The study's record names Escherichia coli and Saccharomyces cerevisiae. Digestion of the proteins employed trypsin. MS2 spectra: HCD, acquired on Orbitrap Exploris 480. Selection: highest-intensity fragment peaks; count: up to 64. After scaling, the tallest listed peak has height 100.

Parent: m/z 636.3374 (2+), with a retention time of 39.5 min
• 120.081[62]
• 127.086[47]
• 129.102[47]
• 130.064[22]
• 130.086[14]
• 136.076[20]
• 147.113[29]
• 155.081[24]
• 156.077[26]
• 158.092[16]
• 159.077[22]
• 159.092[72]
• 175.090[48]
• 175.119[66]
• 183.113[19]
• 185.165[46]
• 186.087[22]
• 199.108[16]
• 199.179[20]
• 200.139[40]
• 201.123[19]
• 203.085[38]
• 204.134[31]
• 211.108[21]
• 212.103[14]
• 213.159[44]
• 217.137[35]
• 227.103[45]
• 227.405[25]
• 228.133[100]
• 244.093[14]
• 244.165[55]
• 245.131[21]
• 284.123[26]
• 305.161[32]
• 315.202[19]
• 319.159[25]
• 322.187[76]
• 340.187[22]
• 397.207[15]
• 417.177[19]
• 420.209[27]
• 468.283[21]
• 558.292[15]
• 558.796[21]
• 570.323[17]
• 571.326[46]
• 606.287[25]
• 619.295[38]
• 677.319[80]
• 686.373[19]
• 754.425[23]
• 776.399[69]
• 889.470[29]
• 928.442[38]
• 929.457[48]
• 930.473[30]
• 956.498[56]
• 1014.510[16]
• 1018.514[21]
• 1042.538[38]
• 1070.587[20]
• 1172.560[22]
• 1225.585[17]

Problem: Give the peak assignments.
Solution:
y1 147.113
y2 204.134
y3 319.159
y4 420.209
y5 606.287
y6 677.319
y7 776.399
y8 889.470
y9 1018.514
y10++ 558.292
y1-NH3 130.086
a2 129.102
GPE internal 284.123
PEL internal 340.187
GPEL internal 397.207
immonium W 159.092

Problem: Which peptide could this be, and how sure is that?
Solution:
* VGPELVAWTDGK (prob. 0.99)

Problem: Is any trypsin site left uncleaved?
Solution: No, none.